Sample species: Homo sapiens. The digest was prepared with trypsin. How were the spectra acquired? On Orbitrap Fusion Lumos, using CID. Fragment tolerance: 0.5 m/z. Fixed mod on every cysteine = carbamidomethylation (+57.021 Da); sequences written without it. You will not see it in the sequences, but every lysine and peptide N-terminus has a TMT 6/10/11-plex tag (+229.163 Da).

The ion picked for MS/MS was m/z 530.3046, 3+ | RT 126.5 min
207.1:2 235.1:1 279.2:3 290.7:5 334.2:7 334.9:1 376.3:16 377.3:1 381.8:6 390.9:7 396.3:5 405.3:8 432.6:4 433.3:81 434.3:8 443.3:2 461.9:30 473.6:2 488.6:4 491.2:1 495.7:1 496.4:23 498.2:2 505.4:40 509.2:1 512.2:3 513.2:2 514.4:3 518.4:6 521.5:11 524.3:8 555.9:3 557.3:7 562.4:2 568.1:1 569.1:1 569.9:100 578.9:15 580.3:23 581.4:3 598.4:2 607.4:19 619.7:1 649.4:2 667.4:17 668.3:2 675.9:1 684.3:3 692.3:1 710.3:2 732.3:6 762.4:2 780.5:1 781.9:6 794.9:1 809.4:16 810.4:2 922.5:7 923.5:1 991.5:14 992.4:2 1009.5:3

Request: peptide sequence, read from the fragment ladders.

Precursor neutral mass is 1587.892 Da (m/z 530.3046, charge state 3+).

Here is the y series, read from the C-terminus and starting from water plus a proton (19.018):
y1 376.3: +357.3 = K(+229.16)
y2 433.3: +57.0 = G
y3 580.3: +147.0 = F
y4 667.4: +87.1 = S
y5 780.5: +113.1 = L/I
Step from the last y ion to MH+: 808.4 = residues left unassigned

b ions, from the N-terminus, starting at a proton (1.007):
b 710.3: +709.3 = residues left unassigned
b 809.4: +99.1 = V
b 922.5: +113.1 = L/I
b 1009.5: +87.0 = S
Difference between MH+ less water and the last b ion: 561.4 = residues left unassigned

Sequence with mass gaps: {709.3}VLSFGK. L stands for leucine or isoleucine, which have the same mass.

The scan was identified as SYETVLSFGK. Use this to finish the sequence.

Gap 709.3 -> (tmt)-SYET (709.349)
Peptide mass: 1587.891 Da (calculated).

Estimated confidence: 99%
Matched peaks: 569.9 = b8-18^2 | 433.3 = y2 | 505.4 = b7^2 | 461.9 = b6^2 | 496.4 = b7-18^2 | 580.3 = y3 | 607.4 = b9^2 | 667.4 = y4 | 809.4 = b5 | 376.3 = y1 | 578.9 = b8^2 | 991.5 = b7-18 | 524.3 = precursor-18^3 | 405.3 = b5^2 | 434.3 = y2+i | 390.9 = y5^2 | 334.2 = y4^2 | 922.5 = b6 | 381.8 = y5-18^2 | 396.3 = b5-18^2 | 290.7 = y3^2 | 1009.5 = b7 | 810.4 = b5+i | 992.4 = b7-18+i | 710.3 = b4 | 668.3 = y4+i | 562.4 = y3-18 | 923.5 = b6+i | 780.5 = y5 | 377.3 = y1+i